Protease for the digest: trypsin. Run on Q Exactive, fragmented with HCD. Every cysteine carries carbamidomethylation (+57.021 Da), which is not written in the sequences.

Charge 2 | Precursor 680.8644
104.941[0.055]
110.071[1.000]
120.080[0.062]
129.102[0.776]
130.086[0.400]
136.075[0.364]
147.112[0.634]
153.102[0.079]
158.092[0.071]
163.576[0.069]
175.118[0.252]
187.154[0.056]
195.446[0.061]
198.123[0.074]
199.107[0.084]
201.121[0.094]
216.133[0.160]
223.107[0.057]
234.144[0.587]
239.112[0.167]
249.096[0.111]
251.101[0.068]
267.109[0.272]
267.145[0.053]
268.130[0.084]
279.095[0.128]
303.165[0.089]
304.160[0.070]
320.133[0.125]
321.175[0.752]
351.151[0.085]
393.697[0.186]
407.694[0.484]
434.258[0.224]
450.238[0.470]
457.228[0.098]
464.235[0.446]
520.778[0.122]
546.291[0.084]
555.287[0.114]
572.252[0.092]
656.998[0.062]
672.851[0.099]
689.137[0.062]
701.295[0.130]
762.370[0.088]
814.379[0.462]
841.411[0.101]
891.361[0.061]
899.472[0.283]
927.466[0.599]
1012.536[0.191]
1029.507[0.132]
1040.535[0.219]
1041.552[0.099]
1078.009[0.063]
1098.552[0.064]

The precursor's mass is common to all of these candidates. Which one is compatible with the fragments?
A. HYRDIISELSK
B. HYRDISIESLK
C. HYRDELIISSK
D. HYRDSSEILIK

Candidate C.

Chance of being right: 0.99
Assigned peaks: Imm-H (110.071), y1-H2O+ (129.102), y3+ (321.175), y1+ (147.112), b7+ (927.466), y2+ (234.144), b6++ (407.694), b6+ (814.379), b7++ (464.235), y1-NH3+ (130.086), Imm-Y (136.075), a7+ (899.472), y4+ (434.258), b8+ (1040.535), y2-H2O+ (216.133), b5+ (701.295), b8++ (520.778), b9-H2O++ (555.287), b3+ (457.228), internal IS (201.121), b4+ (572.252), y3-H2O+ (303.165), b5++ (351.151)